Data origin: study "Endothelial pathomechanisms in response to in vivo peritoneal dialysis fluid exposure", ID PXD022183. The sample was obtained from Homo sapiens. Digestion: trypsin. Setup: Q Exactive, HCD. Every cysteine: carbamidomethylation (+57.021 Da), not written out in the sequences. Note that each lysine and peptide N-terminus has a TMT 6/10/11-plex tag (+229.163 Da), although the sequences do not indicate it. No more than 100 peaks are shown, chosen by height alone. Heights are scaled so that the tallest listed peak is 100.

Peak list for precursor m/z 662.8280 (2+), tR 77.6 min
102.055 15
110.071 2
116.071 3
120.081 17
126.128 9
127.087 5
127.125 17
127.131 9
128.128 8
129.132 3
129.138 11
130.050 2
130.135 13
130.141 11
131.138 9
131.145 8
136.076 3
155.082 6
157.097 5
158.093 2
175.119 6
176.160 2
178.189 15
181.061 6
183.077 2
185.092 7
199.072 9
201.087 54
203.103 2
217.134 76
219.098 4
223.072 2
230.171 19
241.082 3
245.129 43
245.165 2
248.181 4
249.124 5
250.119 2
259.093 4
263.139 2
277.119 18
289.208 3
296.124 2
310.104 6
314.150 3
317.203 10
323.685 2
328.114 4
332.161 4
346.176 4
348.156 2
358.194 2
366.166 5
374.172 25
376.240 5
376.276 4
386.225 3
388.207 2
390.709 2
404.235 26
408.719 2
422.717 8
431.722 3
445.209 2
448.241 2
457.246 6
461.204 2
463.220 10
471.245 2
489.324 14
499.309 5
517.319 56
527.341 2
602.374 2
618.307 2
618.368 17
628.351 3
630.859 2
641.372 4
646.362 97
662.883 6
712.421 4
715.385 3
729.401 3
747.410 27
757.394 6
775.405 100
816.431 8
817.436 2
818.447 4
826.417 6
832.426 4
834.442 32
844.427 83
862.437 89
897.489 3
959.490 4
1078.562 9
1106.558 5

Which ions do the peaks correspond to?
219.098 = y(2) +EA, 366.166 = y(3) +F, 463.220 = y(4) +P, 317.203 = b(1) +S, 404.235 = b(2) +S, 517.319 = b(3) +L, 646.362 = b(4) +E, 775.405 = b(5) +E, 862.437 = b(6) +S, 959.490 = b(7) +P, 1106.558 = b(8) +F, 201.087 = y(2)-H2O, 348.156 = y(3)-H2O, 445.209 = y(4)-H2O, 386.225 = b(2)-H2O, 499.309 = b(3)-H2O, 628.351 = b(4)-H2O, 757.394 = b(5)-H2O, 844.427 = b(6)-H2O, 289.208 = a(1), 376.240 = a(2), 489.324 = a(3), 618.368 = a(4), 747.410 = a(5), 834.442 = a(6), 1078.562 = a(8), 157.097 = internal SP-CO, 185.092 = internal SP, 217.134 = internal PF-CO, 241.082 = internal EE-H2O, 245.129 = internal PF, 249.124 = internal FE-CO, 259.093 = internal EE, 277.119 = internal FE, 314.150 = internal SPF-H2O, 332.161 = internal SPF, 374.172 = internal PFE, 461.204 = internal ESPF, 102.055 = imm. E, 120.081 = imm. F, 230.171 = whole tag, 126.128 = reporter ion, 127.125 = reporter ion, 127.131 = reporter ion, 128.128 = reporter ion, 129.132 = reporter ion, 129.138 = reporter ion, 130.135 = reporter ion, 130.141 = reporter ion, 131.138 = reporter ion, 131.145 = reporter ion

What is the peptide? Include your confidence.
SSLEESPFEA
Match confidence: very high
Could also be: none

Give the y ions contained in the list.
y2, y3 and y4.

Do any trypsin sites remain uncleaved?
There are none.